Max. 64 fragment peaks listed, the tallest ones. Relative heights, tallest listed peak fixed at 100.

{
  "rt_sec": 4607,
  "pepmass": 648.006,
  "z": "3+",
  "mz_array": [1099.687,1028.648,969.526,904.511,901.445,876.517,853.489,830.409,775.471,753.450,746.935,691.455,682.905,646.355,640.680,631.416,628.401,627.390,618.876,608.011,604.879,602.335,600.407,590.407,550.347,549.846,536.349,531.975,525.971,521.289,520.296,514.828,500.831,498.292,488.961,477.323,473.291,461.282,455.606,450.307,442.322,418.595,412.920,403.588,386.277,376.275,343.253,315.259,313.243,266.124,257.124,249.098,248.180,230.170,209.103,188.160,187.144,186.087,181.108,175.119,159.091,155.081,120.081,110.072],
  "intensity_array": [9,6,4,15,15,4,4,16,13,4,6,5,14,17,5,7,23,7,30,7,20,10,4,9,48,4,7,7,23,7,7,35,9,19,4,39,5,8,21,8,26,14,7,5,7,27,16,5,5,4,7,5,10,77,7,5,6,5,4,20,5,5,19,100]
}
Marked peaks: imm H at 110.072, cleaved tag at 230.170, b2 at 442.322, b3 at 628.401, y1 at 175.119, imm F at 120.081, y7 at 830.409, b1 at 343.253, b5 at 904.511, y8 at 901.445, b4 at 775.471, internal AGQ at 257.124, b6^2+ at 521.289, a1 at 315.259, imm W at 159.091, a3 at 600.407, a5 at 876.517, internal HAG at 266.124
Best candidate: [TMT6plex]-LVWFEHAGQIQNDR
ID confidence: confident, 99%
Also possible: none found
Modified residues: a TMT 6/10/11-plex tag on the N-terminus
Calculated monoisotopic mass: 1941.0060 Da
Explained intensity: 42%
From protein: Nebulin (NEB, F6U1P4)
Location: 5483-5496
Taxon: Equus caballus
Precursor neutral mass: 1940.996 Da

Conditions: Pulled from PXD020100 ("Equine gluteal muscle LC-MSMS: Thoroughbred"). Sample origin: Equus caballus. The study asks which muscle proteins and pathways underlie susceptibility to recurrent exertional rhabdomyolysis in Thoroughbred racehorses. Gluteus medius biopsies from race-trained mares taken after exercise were compared between healthy controls and RER-susceptible horses (between episodes) by TMT-labelled quantitative proteomics; dantrolene-treated susceptible horses were studied by RNA-seq. The single deposited run is a merged TMT11 multiplex containing all samples. Experimental condition: strain: Thoroughbred; material: gluteus medius muscle; mixed groups: 5 RER-susceptible and 5 control horses in one TMT11 multiplex. The proteins underwent trypsin digestion. The mass spectrometer was Q Exactive HF.